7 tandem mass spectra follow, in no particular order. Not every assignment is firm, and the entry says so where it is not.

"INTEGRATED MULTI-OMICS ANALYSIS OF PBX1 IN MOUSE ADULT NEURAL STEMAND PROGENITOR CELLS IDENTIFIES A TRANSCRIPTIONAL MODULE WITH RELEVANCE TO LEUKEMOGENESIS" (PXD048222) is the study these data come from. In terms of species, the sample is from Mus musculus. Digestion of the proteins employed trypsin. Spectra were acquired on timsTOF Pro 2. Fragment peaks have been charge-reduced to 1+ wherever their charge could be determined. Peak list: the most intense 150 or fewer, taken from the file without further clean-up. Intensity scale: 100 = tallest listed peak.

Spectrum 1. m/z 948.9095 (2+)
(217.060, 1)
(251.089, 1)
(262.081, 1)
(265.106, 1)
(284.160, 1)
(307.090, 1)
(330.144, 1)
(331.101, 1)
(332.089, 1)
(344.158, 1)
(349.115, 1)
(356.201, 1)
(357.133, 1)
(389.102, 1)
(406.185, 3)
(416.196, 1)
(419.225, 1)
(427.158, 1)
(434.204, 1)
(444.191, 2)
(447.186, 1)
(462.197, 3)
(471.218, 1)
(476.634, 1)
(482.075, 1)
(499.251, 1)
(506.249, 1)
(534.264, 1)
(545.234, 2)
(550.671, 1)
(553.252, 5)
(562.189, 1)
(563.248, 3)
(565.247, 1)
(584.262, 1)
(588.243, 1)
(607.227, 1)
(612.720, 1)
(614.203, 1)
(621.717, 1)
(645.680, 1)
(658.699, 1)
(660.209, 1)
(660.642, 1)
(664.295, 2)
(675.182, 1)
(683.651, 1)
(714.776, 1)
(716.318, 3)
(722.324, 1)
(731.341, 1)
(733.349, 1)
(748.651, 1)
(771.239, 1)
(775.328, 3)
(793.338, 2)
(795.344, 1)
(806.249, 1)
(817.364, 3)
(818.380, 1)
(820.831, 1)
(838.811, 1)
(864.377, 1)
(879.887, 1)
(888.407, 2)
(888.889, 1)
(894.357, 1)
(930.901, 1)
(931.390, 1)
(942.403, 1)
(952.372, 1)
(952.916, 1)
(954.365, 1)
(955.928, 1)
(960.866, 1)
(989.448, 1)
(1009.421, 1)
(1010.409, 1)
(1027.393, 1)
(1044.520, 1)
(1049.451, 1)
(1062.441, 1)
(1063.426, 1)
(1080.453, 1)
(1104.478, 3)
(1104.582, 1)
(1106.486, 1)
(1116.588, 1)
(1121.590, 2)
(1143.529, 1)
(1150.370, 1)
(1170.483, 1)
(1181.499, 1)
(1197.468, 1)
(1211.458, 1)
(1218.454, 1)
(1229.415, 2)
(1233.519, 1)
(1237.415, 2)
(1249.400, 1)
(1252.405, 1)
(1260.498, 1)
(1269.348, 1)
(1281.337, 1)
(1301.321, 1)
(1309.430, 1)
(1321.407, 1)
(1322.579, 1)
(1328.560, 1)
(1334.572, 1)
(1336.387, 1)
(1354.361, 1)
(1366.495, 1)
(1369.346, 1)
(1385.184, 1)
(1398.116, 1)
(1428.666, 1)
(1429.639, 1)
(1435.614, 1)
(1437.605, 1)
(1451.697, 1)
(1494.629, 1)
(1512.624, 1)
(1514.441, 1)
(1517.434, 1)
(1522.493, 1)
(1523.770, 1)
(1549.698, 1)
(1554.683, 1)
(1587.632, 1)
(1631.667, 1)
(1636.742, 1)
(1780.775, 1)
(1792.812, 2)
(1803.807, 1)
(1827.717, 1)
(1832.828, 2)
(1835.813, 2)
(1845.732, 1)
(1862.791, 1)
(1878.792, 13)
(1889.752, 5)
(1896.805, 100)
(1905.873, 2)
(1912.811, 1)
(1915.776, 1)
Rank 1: (ac)-M(ox)SAQELVAC(cam)LC(cam)QEGDK (25%)
Peaks accounted for: b7 817.364, b8 888.407, y8 1009.421, y9-H2O 1062.441, y9-NH3 1063.426, y9 1080.453, b10-H2O 1143.529, y13 1549.698, parent 1896.805

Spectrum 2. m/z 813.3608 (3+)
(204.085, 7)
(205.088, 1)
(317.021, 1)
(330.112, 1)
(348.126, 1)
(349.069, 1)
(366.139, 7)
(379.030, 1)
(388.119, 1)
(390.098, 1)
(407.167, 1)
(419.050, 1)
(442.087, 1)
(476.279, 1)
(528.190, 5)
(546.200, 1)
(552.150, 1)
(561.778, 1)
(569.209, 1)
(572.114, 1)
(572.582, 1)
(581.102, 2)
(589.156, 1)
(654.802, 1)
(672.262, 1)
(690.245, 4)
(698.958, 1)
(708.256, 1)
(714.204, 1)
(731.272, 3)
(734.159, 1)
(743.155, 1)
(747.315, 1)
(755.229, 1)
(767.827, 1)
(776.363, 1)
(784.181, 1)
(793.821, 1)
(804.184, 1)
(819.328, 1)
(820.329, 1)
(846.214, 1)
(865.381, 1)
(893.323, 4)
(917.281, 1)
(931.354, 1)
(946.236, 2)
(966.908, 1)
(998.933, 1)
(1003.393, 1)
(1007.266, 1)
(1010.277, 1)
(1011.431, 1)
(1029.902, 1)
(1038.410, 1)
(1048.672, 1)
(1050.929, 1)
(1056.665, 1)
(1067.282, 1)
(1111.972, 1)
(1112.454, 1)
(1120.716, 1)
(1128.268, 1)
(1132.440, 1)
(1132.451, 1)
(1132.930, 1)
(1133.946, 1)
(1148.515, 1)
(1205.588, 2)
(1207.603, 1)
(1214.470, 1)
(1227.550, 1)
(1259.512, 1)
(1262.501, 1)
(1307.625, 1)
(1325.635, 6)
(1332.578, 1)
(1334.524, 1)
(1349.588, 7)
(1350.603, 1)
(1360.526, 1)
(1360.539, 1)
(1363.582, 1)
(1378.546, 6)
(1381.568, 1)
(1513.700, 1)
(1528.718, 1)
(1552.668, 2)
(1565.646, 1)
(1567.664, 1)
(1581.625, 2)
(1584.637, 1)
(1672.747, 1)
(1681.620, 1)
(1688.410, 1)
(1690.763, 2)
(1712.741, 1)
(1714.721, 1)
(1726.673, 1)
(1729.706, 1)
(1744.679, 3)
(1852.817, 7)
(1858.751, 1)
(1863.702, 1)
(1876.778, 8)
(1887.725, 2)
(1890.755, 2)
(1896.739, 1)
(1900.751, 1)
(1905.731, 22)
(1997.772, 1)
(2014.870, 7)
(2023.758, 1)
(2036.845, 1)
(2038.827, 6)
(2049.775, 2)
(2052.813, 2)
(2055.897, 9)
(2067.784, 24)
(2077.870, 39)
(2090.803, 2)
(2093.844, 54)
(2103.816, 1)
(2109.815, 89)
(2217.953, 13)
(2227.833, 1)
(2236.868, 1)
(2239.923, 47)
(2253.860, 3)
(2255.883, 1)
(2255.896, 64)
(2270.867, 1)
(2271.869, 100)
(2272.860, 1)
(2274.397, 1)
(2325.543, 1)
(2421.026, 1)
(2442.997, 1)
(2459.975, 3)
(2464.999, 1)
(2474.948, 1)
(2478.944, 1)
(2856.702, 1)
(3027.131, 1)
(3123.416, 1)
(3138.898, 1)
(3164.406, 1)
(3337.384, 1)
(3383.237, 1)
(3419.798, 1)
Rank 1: no peptide assigned

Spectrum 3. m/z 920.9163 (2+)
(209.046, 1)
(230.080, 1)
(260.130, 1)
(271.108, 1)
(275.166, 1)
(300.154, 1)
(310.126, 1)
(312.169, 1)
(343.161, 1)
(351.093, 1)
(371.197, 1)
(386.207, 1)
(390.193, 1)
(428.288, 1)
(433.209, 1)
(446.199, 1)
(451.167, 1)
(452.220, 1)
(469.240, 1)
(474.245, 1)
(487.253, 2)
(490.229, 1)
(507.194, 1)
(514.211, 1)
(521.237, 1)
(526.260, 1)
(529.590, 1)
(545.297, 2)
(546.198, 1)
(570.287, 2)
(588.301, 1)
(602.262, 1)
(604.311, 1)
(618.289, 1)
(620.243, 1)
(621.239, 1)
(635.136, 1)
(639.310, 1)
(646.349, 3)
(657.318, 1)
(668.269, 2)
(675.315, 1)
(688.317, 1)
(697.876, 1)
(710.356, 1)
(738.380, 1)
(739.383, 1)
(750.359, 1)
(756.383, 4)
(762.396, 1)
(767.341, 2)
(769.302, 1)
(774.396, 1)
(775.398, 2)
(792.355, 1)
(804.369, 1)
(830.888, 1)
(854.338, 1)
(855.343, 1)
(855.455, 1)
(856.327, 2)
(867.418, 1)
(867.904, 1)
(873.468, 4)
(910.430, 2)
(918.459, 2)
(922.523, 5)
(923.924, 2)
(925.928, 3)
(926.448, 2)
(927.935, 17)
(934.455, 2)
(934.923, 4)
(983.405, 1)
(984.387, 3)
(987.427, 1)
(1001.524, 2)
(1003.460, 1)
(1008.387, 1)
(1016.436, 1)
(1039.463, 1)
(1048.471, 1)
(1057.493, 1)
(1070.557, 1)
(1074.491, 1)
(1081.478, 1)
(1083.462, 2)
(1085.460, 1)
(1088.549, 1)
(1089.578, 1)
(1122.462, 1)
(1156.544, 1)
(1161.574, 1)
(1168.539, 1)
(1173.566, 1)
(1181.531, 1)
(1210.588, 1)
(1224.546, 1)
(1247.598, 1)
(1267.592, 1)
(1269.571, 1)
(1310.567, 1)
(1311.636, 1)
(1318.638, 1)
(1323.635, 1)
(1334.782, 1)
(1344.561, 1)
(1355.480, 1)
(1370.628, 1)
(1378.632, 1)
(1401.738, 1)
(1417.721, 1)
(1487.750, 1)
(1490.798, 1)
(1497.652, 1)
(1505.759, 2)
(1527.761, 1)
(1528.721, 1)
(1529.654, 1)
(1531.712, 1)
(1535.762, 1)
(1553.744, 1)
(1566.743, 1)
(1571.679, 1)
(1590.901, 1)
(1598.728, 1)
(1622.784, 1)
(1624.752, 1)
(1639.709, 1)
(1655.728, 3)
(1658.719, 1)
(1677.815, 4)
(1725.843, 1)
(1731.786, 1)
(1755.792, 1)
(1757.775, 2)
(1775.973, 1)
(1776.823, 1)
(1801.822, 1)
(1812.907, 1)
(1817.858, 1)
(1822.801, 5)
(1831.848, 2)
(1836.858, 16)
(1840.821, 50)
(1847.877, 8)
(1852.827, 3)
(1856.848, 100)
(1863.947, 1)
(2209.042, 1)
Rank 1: QDVFQGQEAAVMM(ox)DQK (30%); QDVFQGQEAAVM(ox)MDQK (30%)
Peaks accounted for, assuming the first: y2 275.166, b3 343.161, y3 390.193, y8-H2O 2+ 446.199, b4 490.229, b5 618.289, y5 668.269, b6 675.315, y6 767.341, b9 1003.460, b10 1074.491, b11-NH3 1156.544, b11 1173.566, parent 1840.821

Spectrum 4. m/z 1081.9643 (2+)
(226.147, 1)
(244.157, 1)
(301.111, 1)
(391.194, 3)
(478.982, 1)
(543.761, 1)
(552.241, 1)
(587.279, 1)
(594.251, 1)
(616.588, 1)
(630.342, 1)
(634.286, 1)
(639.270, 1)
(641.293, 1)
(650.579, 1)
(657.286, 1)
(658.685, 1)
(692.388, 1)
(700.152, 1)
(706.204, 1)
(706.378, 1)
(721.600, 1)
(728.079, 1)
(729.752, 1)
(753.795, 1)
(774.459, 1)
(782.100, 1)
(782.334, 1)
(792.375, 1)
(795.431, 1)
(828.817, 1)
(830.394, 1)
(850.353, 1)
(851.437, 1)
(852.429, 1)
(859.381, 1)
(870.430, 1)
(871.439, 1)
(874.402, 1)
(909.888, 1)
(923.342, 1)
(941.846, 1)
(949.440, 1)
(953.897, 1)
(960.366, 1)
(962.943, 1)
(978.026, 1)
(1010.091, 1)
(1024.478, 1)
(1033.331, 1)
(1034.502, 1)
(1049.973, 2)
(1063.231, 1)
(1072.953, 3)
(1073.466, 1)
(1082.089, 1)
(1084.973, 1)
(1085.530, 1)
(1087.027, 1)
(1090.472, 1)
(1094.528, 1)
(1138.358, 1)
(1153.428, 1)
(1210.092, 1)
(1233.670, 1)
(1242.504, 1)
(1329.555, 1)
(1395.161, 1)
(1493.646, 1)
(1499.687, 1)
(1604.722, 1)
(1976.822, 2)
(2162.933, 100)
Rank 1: SVASNQSEM(ox)EYSSLQDM(ox)PK (60%)
Peaks accounted for: y3 391.194, b6 587.279, y5 634.286, b7-NH3 657.286, y15 2+ 909.888, parent-H2O 2+ 1072.953, b11 1242.504, y17 1976.822, parent 2162.933

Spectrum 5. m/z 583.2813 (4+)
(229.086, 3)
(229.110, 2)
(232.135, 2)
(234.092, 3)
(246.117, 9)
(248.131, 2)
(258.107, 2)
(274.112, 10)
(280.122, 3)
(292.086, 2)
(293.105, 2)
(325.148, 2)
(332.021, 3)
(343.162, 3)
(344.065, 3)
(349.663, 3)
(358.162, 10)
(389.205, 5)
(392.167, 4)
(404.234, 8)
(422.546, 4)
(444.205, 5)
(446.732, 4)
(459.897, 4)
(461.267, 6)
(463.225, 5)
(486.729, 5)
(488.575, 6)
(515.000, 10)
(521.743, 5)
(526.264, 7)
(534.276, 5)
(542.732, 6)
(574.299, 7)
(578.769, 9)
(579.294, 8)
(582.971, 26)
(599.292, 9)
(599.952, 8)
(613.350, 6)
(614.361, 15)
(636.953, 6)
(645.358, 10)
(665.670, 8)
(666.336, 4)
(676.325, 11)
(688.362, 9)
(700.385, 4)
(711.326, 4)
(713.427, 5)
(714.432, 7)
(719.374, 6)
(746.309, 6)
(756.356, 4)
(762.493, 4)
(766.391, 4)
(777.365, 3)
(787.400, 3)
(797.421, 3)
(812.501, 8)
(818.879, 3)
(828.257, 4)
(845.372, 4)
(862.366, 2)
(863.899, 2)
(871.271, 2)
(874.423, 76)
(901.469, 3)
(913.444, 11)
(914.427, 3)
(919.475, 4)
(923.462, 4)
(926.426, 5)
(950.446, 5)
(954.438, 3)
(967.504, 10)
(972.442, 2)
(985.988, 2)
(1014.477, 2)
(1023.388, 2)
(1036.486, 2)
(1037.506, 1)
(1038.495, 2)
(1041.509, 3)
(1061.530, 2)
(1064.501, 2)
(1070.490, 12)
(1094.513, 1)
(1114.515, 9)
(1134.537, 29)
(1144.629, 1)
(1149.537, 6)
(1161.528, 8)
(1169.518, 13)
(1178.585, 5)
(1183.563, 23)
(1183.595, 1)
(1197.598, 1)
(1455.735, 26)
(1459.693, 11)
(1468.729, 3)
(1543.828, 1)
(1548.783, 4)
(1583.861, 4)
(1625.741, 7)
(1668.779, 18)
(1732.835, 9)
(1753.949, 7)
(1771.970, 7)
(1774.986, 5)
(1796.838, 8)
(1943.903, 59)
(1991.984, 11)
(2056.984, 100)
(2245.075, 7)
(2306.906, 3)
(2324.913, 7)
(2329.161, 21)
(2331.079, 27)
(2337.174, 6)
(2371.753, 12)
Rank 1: SWLFQHLM(ox)HPYPTEDEKR (90%)
Error: +0.5 ppm
Backbone bonds with an ion: 8 of 17
Peaks accounted for: y15 4+ 486.729, y16 4+ 515.000, b8-NH3 2+ 521.743, b4 534.276, parent-H2O 4+ 578.769, y5 676.325, y6 777.365, b13-H2O 2+ 818.879, y7 874.423, y15 2+ 972.442, b8-H2O 1041.509, y9 1134.537, y13 1668.779, y14-CH4SO 1732.835, y14 1796.838, y15 1943.903, y16 2056.984

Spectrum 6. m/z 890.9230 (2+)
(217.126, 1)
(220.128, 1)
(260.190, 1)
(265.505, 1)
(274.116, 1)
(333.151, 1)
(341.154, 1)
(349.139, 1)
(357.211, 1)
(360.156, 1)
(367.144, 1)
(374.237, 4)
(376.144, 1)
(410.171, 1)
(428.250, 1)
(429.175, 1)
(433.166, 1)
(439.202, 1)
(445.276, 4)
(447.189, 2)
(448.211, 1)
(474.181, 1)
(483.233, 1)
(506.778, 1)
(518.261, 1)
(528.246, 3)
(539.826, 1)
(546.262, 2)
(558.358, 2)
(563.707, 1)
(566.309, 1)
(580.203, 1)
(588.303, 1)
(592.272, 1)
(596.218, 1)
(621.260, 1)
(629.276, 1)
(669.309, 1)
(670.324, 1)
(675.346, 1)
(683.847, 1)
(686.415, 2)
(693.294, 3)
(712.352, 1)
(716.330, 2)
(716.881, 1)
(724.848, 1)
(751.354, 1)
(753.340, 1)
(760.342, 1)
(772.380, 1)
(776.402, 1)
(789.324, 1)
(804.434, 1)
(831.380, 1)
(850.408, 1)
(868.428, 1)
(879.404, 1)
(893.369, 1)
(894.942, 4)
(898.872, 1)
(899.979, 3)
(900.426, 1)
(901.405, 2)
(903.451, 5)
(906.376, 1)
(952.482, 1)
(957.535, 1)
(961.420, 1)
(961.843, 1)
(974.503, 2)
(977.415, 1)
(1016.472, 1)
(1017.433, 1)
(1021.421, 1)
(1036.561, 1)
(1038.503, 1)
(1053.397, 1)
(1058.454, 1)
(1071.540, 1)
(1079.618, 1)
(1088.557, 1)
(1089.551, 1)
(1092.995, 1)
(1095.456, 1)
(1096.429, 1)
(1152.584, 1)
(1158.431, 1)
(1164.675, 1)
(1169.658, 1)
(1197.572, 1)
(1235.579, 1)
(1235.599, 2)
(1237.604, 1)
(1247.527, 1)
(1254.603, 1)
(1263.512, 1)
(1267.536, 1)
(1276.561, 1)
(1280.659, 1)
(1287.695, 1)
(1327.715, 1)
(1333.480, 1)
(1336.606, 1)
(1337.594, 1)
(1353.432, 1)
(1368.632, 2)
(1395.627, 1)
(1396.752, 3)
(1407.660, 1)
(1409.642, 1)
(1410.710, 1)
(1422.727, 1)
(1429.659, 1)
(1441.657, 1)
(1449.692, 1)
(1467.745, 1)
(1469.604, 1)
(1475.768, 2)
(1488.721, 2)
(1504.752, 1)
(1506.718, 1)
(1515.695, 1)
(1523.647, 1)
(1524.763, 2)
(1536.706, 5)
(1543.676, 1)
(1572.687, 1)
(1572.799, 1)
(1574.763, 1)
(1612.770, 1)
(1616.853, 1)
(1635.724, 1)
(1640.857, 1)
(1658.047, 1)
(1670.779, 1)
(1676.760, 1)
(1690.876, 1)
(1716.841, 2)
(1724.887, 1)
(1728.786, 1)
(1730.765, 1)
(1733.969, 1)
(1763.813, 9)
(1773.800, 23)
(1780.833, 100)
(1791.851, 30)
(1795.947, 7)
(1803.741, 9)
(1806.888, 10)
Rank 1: MIDSVM(ox)NC(cam)QQLANLK (90%)
Error: -0.2 ppm
Backbone bonds with an ion: 10 of 14
Peaks accounted for: y3-NH3 357.211, b3 360.156, y3 374.237, y4-NH3 428.250, b4-H2O 429.175, y4 445.276, b4 447.189, a5 518.261, b5-H2O 528.246, b5 546.262, y5 558.358, y6 686.415, b6 693.294, y13-NH3 2+ 760.342, b7-H2O 789.324, y8 974.503, y9 1088.557, y10 1235.579, y13 1536.706, parent 1780.833

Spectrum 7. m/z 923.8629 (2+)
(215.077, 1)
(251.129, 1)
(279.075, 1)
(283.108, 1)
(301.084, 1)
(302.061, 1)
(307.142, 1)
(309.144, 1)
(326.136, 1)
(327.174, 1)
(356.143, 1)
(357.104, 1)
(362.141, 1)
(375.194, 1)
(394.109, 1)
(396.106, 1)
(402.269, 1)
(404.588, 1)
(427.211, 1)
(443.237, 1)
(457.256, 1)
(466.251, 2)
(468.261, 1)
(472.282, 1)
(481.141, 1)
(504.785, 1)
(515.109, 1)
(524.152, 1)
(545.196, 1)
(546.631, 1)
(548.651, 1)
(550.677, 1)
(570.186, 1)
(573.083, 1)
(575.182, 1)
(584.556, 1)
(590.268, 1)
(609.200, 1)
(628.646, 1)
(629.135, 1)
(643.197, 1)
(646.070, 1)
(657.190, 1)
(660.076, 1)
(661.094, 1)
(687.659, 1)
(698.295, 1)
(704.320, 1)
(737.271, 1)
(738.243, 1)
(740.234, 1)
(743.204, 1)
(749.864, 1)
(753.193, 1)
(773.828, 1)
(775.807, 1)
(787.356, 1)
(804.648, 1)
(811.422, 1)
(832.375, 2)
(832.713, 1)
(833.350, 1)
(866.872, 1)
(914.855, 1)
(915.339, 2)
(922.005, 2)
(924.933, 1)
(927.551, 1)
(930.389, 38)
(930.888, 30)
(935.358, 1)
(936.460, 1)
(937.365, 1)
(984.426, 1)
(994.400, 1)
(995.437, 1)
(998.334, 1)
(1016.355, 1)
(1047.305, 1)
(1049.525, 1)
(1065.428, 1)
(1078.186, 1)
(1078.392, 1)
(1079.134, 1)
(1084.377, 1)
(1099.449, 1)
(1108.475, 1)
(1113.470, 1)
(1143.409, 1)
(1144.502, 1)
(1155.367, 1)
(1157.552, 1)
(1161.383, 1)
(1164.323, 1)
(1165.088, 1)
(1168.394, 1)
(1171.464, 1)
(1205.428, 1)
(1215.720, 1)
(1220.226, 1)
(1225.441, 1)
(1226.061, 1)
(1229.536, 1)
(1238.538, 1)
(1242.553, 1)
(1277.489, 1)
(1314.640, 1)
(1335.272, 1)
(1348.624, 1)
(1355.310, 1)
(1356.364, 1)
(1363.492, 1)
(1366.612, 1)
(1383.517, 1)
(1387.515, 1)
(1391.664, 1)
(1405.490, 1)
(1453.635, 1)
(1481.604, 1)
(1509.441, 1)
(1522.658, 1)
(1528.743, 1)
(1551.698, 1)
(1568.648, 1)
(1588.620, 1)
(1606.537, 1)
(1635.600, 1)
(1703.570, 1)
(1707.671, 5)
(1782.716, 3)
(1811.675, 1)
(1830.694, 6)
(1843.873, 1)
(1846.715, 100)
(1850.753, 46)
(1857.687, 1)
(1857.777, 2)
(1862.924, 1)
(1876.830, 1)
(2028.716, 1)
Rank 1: M(ox)MDSQENYGANM(ox)GPNR (60%); MM(ox)DSQENYGANM(ox)GPNR (30%)
Peaks accounted for, assuming the first: b3 394.109, y4 443.237, b4 481.141, y5 590.268, b5 609.200, y6 704.320, b6 738.243, y14-H2O 2+ 775.807, y8 832.375, parent-H2O 2+ 914.855, parent-NH3 2+ 915.339, y9 995.437, b8-NH3 998.334, b10 1143.409, y11 1238.538, y13 1453.635, y14 1568.648, parent 1846.715